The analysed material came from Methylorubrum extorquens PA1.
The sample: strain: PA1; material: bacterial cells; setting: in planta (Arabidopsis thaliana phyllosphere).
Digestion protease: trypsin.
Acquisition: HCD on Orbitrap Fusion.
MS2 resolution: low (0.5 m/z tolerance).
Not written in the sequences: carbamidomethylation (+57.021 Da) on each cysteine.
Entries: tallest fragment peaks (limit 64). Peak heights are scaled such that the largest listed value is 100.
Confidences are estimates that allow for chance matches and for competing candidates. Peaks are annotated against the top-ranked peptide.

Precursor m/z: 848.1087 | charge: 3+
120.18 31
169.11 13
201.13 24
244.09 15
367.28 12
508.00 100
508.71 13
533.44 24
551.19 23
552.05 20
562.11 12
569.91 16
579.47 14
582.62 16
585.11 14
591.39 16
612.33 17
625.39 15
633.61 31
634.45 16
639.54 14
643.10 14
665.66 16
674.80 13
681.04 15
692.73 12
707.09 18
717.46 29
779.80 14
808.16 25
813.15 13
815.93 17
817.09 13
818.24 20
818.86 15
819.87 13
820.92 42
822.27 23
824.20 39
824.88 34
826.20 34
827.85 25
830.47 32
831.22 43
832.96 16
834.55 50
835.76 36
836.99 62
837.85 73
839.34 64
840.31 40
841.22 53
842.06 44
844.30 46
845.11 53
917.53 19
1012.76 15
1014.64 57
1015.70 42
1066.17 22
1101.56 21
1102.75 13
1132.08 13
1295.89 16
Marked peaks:
- y5, 533.44
- y7 +AI, 717.46
- y9 +AE, 917.53
- y10 +P, 1014.64
- y10^2+, 508.00
- y11 +S, 1101.56
- b11^2+, 591.39
- a3, 244.09
- immonium F, 120.18
- y10 isotope, 1015.70
- y11 isotope, 1102.75
Putative peptide: VN(+0.98)GDFYKIDGALFSPAEAIVTSVK
Confidence: 50%
Precursor neutral mass: 2541.304 Da